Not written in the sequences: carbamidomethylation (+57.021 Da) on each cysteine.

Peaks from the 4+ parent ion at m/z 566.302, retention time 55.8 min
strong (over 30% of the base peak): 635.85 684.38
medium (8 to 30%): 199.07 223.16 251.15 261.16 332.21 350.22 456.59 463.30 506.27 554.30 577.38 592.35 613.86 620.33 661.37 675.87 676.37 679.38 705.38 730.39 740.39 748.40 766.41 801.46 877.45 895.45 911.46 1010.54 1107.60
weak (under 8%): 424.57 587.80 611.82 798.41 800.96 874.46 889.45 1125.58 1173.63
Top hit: HLVLESSEPPFGPRNVIENK (0.99)
Calculated mass: 2261.1804 Da | Explained intensity: 70% | Bonds covered: 10 of 19 | Taxon: Homo sapiens | Precursor neutral mass: 2261.179 Da | Stretches of unproven order: H1-L2, F11-E18, N19-K20
Fragment ions: 223.16 = a2, 251.15 = b2, 261.16 = y2, 332.21 = b3-H2O, 350.22 = b3, 456.59 = y12(3+), 463.30 = b4, 592.35 = b5, 635.85 = y11(2+), 661.37 = b6-H2O, 675.87 = y12-NH3(2+), 676.37 = y12-NH3(2+) 13C, 679.38 = b6, 684.38 = y12(2+), 740.39 = y13-NH3(2+), 748.40 = b7-H2O, 766.41 = b7, 877.45 = b8-H2O, 895.45 = b8, 1173.63 = y10

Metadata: The sample is from Homo sapiens. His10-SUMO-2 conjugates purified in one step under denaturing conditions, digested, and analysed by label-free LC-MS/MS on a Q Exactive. The sample: strain: U2OS; treatment: untreated; time: 0 h; extract: His10-SUMO-2 conjugate purification (denaturing). enzyme=trypsin. MS/MS fragmentation: HCD.